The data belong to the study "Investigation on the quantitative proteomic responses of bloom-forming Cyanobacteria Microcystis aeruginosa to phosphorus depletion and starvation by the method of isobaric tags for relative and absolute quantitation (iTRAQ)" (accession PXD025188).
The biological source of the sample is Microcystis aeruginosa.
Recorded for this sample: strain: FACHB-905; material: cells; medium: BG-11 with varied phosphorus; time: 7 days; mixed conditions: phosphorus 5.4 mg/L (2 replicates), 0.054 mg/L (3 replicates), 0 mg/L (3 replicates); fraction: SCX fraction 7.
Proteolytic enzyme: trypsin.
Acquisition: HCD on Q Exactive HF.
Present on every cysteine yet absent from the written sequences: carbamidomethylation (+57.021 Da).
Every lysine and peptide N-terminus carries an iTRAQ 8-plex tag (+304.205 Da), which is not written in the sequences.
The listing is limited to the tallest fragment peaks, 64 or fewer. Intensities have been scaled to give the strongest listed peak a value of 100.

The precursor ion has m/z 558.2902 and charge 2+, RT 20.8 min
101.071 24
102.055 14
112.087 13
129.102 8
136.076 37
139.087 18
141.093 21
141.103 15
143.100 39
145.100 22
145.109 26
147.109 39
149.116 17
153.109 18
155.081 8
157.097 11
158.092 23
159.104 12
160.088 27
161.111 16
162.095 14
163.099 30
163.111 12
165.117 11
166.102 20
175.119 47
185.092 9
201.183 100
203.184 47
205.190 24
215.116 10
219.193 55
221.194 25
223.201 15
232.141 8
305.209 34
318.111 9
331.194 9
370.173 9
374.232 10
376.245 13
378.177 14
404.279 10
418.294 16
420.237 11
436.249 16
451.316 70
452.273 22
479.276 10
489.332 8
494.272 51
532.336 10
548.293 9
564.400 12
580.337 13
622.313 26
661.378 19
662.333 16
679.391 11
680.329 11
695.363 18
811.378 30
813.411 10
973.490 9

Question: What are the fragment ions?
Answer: 494.272 is y4 | 175.119 is y1 | 136.076 is imm(Y) | 305.209 is tag ion | 622.313 is b3 | 158.092 is y1-NH3 | 662.333 is y6-H2O | 436.249 is b1 | 378.177 is y3-NH3 | 112.087 is imm(R-NH3) | 680.329 is y6 | 215.116 is y2-NH3 | 232.141 is y2

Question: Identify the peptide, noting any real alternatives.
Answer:
* MADVYGR, 0.95